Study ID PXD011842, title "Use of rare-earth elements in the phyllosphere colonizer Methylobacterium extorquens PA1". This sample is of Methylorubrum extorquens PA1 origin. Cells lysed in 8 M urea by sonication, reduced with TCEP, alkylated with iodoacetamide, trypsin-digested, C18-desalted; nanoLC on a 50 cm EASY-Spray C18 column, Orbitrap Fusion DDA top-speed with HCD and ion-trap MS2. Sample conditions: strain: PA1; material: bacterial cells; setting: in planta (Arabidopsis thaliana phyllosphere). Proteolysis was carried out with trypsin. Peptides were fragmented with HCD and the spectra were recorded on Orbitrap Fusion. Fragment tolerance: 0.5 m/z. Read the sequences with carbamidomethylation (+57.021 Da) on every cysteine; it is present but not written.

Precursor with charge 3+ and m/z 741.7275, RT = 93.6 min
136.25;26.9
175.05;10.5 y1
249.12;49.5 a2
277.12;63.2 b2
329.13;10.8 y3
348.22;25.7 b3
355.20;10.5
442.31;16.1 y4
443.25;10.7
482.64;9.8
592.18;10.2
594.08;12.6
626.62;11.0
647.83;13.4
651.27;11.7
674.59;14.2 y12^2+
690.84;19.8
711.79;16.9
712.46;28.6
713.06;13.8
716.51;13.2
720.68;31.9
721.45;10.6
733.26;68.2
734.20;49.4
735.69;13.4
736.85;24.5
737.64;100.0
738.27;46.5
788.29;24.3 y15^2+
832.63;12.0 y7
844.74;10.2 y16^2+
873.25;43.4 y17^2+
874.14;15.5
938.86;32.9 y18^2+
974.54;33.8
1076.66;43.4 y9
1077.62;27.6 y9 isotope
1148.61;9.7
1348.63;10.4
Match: YLAMGLGGIEAAPFFKDLPGR
Confidence: 0.99
Other candidates: none
PTMs: none
Elemental formula: C104H159N25O27S
Precursor mass error: +2.2 ppm
Backbone bonds with an ion: 11 of 20
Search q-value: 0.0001
Protein match: UDP-N-acetylglucosamine--N-acetylmuramyl-(pentapeptide) pyrophosphoryl-undecaprenol N-acetylglucosamine transferase (murG, A9VWV3)
Species: Methylorubrum extorquens
Measured neutral mass: 2222.161 Da